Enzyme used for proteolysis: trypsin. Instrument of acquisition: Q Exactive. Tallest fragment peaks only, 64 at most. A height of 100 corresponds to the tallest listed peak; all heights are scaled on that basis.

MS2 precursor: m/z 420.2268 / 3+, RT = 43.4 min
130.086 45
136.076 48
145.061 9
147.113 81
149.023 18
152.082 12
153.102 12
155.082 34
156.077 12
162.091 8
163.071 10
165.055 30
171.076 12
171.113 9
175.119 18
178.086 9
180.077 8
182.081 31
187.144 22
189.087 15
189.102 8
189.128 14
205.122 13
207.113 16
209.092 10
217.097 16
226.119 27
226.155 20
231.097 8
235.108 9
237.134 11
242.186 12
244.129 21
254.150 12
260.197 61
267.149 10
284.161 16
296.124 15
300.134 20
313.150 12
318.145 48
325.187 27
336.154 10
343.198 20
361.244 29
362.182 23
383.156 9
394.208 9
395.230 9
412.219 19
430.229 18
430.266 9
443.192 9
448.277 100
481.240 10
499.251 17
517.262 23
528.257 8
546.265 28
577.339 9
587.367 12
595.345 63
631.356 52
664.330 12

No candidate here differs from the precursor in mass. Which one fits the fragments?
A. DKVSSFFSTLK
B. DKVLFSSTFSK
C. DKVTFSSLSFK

Candidate A. The number of matched b and y ions is 10 for A, 3 for B and 3 for C.

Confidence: 0.99
Fragment matches: 130.086 is y1-NH3; 147.113 is y1; 171.076 is internal ST-H2O; 189.087 is internal ST; 207.113 is internal SF-CO; 217.097 is internal SF-H2O; 226.119 is b2-H2O; 235.108 is internal SF; 242.186 is y2-H2O; 244.129 is b2; 260.197 is y2; 318.145 is internal FST-H2O; 325.187 is b3-H2O; 336.154 is internal FST; 343.198 is b3; 361.244 is y3; 412.219 is b4-H2O; 430.229 is b4; 430.266 is y4-H2O; 448.277 is y4; 499.251 is b5-H2O; 517.262 is b5; 577.339 is y5-H2O; 595.345 is y5; 664.330 is b6